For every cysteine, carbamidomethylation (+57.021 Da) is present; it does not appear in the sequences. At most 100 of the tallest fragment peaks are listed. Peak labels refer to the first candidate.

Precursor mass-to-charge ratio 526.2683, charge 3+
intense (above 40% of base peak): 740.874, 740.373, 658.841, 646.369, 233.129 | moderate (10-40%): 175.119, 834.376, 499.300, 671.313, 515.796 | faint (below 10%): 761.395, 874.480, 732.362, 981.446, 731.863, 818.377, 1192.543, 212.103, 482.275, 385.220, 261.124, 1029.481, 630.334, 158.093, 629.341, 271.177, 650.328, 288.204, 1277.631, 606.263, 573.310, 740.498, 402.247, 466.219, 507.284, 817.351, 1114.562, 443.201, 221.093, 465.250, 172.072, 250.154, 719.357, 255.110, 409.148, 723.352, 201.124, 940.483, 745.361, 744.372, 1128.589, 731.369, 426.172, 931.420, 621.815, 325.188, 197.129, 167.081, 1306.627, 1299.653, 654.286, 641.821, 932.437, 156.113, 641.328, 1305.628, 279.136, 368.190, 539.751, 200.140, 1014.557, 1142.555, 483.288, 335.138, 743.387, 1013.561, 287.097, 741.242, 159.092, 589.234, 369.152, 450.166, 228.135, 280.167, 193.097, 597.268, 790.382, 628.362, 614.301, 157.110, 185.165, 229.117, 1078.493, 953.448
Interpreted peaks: y1-18 at 157.110, y1-17 at 158.093, internal-GN at 172.072, y1 at 175.119, internal-YG-28 at 193.097, internal-NI-28 at 200.140, internal-LD-28 at 201.124, internal-PN at 212.103, internal-YG at 221.093, internal-NI at 228.135, internal-LD at 229.117, a2 at 233.129, y4^2 at 250.154, b2 at 261.124, y2-17 at 271.177, internal-GND at 287.097, y2 at 288.204, internal-PNI at 325.188, internal-YGN at 335.138, y3-17 at 385.220, y3 at 402.247, internal-GNDR at 443.201, internal-YGND at 450.166, b8^2 at 466.219, y4-17 at 482.275, y4 at 499.300, y8-17^2 at 507.284, y8^2 at 515.796, b9^2 at 539.751, y9^2 at 573.310, y10-17^2 at 621.815, y5-17 at 629.341, y10^2 at 630.334, y5 at 646.369, y11-17^2 at 650.328, y11^2 at 658.841, y12-18^2 at 731.369, y12-17^2 at 731.863, y12-17^2 isotope at 732.362, y12^2 at 740.373, y12^2 isotope at 740.874, y6-18 at 743.387, y6-17 at 744.372, y6 at 761.395, y7 at 874.480, y8-17 at 1013.561, y8-17 isotope at 1014.557, b9 at 1078.493, y9-17 at 1128.589, y11-17 at 1299.653
Peptide call: PYGNDRLDFPNIR (secure)
Molecular formula: C70H105N21O21; Calculated mass: 1575.7794 Da; Precursor mass error: +2.3 ppm; Bonds covered: 12 of 12; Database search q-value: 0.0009; Neutral mass: 1575.783 Da

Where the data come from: Organism of origin: Bombyx mori. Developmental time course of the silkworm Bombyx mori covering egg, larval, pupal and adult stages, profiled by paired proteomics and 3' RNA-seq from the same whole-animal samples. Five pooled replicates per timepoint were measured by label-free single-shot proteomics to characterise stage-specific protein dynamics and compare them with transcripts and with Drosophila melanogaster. The proteins were cleaved with trypsin. Fragmentation: HCD; instrument: Orbitrap Exploris 480.